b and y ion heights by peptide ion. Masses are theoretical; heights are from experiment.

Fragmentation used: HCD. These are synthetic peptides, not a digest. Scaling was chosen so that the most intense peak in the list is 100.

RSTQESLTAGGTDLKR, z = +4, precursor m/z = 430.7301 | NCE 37
175.119:50 y1
208.653:13 y3(2+)
237.127:2 b4(2+)
244.140:7 b2
266.166:3 y4(2+)
303.214:18 y2
316.690:10 y5(2+)
345.188:34 b3
373.711:47 y7(2+)
409.230:30 y8(2+)
416.298:38 y3
459.754:9 y9(2+)
473.247:47 b4
531.325:26 y4
595.294:3 b12(2+)
602.289:42 b5
632.373:12 y5
689.321:26 b6
746.416:100 y7
802.405:5 b7
817.453:33 y8
918.500:13 y9

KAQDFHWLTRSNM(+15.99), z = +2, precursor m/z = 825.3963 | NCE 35
166.053:100 y1
200.139:23 b2
280.096:14 y2
328.198:28 b3
443.225:54 b4
523.229:16 y4
530.753:14 y8(2+)
590.293:19 b5
624.277:30 y5
727.352:39 b6
737.361:52 y6
742.873:19 b12(2+)
913.432:32 b7
923.440:68 y7
1026.516:13 b8
1060.499:30 y8
1127.563:12 b9

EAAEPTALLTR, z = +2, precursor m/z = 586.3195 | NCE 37
175.119:13 y1
201.087:32 b2
272.124:10 b3
276.167:4 y2
386.240:7 y7(2+)
389.251:9 y3
502.335:8 y4
573.372:15 y5
674.420:17 y6
771.472:100 y7
900.515:8 y8
971.552:12 y9

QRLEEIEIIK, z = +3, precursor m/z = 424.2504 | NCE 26
147.113:49 y1
187.144:1 y3(2+)
260.197:46 y2
264.150:9 b4(2+)
285.167:10 b2
308.207:10 y5(2+)
328.672:14 b5(2+)
373.281:37 y3
398.251:9 b3
502.324:100 y4
527.294:30 b4
571.843:13 y9(2+)
615.408:37 y5
656.336:89 b5
744.450:21 y6
769.420:11 b6
873.493:3 y7
898.463:10 b7
986.577:1 y8
1011.547:5 b8

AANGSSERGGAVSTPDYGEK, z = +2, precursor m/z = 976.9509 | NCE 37
147.113:46 y1
276.155:19 y2
333.177:78 y3
496.240:100 y4
708.320:98 y6
773.354:17 b8
809.368:17 y7
896.400:15 y8
905.914:18 y18(2+)
958.434:20 b11
1057.502:46 b12
1144.534:18 b13
1245.582:46 b14
1457.661:97 b16

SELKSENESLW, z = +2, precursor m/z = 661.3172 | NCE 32
205.097:100 y1
217.082:35 b2
318.181:26 y2
330.166:10 b3
394.693:2 b7(2+)
458.261:6 b4
459.214:7 b8(2+)
502.730:3 b9(2+)
545.293:6 b5
674.336:7 b6
788.378:20 b7
917.421:9 b8
992.468:3 y8
1004.453:16 b9
1105.552:3 y9
1117.537:12 b10

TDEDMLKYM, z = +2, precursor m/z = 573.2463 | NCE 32
150.058:34 y1
217.082:100 b2
313.122:41 y2
346.124:11 b3
441.217:62 y3
461.151:26 b4
554.301:22 y4
592.192:11 b5
685.341:11 y5
705.276:8 b6
800.368:19 y6
929.411:14 y7
996.434:7 b8
1044.438:8 y8

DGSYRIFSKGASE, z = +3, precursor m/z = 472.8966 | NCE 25
148.060:33 y1
173.056:24 b2
235.092:11 y2
260.088:6 b3
290.130:4 b5(2+)
346.672:2 b6(2+)
363.177:4 y7(2+)
420.206:2 b7(2+)
491.246:6 y5
497.769:13 y9(2+)
578.278:36 y6
579.301:67 y10(2+)
591.799:2 b11(2+)
622.817:100 y11(2+)
651.328:37 y12(2+)
692.336:6 b6
725.346:12 y7
838.430:2 y8
839.405:2 b7